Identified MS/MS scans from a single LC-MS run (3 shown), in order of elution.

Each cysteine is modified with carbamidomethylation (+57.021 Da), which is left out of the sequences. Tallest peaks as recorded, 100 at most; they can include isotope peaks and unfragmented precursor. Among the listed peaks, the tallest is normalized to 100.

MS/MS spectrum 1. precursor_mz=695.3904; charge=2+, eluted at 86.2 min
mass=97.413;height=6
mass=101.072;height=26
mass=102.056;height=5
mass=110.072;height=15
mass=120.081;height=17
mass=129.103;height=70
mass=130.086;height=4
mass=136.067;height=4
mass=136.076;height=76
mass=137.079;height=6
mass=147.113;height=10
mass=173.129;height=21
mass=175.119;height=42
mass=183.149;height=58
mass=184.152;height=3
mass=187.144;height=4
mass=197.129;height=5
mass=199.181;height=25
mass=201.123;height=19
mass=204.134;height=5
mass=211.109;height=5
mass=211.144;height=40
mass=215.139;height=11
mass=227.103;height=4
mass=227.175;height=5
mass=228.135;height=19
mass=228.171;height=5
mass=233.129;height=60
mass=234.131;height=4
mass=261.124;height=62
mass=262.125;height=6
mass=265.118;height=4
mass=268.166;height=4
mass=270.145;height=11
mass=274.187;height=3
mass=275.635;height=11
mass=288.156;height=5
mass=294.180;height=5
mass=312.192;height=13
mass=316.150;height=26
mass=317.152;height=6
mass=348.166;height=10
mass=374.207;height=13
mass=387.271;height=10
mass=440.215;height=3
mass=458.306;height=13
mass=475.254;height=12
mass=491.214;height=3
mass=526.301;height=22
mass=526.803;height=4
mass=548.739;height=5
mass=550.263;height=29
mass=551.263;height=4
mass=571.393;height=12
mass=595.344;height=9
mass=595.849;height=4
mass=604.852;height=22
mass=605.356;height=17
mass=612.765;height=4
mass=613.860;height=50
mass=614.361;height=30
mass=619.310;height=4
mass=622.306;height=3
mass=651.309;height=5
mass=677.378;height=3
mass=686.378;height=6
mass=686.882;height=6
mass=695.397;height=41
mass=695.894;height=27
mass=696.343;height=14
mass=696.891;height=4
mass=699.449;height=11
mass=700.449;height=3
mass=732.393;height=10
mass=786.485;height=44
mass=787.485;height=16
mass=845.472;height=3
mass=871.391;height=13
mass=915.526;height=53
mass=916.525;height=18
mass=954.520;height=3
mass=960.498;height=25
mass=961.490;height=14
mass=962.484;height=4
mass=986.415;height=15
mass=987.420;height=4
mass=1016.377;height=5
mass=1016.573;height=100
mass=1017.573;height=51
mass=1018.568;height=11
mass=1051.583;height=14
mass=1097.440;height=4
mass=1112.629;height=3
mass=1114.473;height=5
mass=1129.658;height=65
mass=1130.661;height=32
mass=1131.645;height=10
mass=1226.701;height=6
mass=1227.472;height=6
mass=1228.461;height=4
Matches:
1. YPLTESQLALVR: very strong
Observed mass: 1388.766 Da
Ion assignments: {"101.07": "immonium Q", "102.06": "immonium E", "136.08": "immonium Y", "137.08": "immonium Y isotope", "175.12": "y1+", "183.15": "int. PL-CO", "184.15": "int. PL-CO isotope", "187.14": "int. LT-CO", "197.13": "int. LT-H2O", "211.14": "int. PL", "215.14": "int. LT", "233.13": "a2+", "234.13": "a2+ isotope", "261.12": "b2+", "262.13": "b2+ isotope", "274.19": "y2+", "294.18": "int. PLT-H2O", "312.19": "int. PLT", "374.21": "b3+", "387.27": "y3+", "458.31": "y4+", "475.25": "b4+", "571.39": "y5+", "604.85": "y11-H2O++", "605.36": "y11-H2O++ isotope", "613.86": "y11++", "614.36": "y11++ isotope", "686.38": "precursor-H2O++", "686.88": "precursor-NH3++", "699.45": "y6+", "700.45": "y6+ isotope", "786.49": "y7+", "787.49": "y7+ isotope", "915.53": "y8+", "916.53": "y8+ isotope", "1016.57": "y9+", "1017.57": "y9+ isotope", "1018.57": "y9+ 2nd isotope", "1112.63": "y10-NH3+", "1129.66": "y10+", "1130.66": "y10+ isotope", "1226.70": "y11+"}

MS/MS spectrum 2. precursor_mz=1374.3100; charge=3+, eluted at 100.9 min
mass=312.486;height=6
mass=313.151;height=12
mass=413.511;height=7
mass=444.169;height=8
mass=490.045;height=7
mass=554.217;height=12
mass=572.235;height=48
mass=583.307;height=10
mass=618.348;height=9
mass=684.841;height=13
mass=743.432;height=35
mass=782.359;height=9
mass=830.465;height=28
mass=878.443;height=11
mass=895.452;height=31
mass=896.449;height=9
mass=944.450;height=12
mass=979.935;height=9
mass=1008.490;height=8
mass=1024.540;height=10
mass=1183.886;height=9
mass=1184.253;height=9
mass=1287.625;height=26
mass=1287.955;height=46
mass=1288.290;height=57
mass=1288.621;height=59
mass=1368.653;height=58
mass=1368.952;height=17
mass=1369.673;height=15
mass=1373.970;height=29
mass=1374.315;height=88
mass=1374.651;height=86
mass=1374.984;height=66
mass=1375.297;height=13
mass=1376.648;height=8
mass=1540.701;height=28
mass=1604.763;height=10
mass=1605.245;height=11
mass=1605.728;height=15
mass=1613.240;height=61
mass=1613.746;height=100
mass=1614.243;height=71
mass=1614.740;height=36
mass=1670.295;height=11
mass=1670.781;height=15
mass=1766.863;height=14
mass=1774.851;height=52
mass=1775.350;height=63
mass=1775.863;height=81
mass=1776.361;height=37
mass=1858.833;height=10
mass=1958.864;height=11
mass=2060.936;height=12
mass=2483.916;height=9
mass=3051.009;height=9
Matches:
1. SGDPSQPLLPQHSSLETQLFCEQGDGGTEGHSPSGILEK as its M+1 isotope: strong
Observed mass: 4119.908 Da (M+1 peak)
Ion assignments: {"313.15": "int. PSQ", "444.17": "b5+", "554.22": "b6-H2O+", "572.24": "b6+", "684.84": "y14++", "743.43": "y7+", "782.36": "b8+", "830.47": "y8+", "895.45": "b9+", "896.45": "b9+ isotope", "1008.49": "b19++", "1024.54": "y10+", "1368.65": "y14+", "1373.97": "precursor+++", "1374.32": "precursor+++ isotope", "1374.65": "precursor+++ 2nd isotope", "1374.98": "precursor+++ 3rd isotope", "1376.65": "b25++", "1540.70": "y16+", "1613.24": "y30++", "1613.75": "y30++ isotope", "1614.24": "y30++ 2nd isotope", "1614.74": "y30++ 3rd isotope", "1774.85": "b17+", "1775.86": "b17+ isotope"}

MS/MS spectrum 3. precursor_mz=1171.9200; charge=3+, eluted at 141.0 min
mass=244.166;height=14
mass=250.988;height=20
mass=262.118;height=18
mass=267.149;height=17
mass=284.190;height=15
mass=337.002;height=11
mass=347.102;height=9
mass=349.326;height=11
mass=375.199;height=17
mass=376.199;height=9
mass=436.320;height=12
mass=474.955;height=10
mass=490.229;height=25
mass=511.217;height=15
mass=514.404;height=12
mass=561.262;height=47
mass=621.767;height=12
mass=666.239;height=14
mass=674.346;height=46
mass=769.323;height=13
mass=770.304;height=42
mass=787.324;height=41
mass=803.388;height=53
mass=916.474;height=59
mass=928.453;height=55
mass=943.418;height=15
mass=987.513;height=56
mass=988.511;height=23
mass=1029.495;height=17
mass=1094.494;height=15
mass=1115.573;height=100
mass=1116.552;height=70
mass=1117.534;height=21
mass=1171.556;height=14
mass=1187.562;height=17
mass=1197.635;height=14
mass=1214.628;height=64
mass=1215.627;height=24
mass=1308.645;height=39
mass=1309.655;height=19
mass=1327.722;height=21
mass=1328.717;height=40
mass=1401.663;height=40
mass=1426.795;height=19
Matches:
1. NFPDPDTPPLTIFSSNDDIVLVQALELADEAR as its M+1 isotope: strong
Observed mass: 3512.738 Da (M+1 peak)
Ion assignments: {"262.12": "b2+", "375.20": "y3+", "376.20": "y3+ isotope", "490.23": "y4+", "561.26": "y5+", "674.35": "y6+", "769.32": "b7-H2O+", "770.30": "b7-NH3+", "787.32": "b7+", "803.39": "y7+", "916.47": "y8+", "987.51": "y9+", "988.51": "y9+ isotope", "1115.57": "y10+", "1214.63": "y11+", "1215.63": "y11+ isotope", "1308.65": "b12+", "1309.66": "b12+ isotope", "1327.72": "y12+", "1328.72": "y12+ isotope", "1426.80": "y13+"}

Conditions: The sample is from Homo sapiens. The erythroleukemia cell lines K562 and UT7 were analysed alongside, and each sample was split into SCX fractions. Conditions of this sample: material: cord blood-derived erythroid cells; fraction: SCX fraction 3; method: Q Exactive, label-free. Proteins were subjected to digestion with trypsin. Fragmentation used: HCD.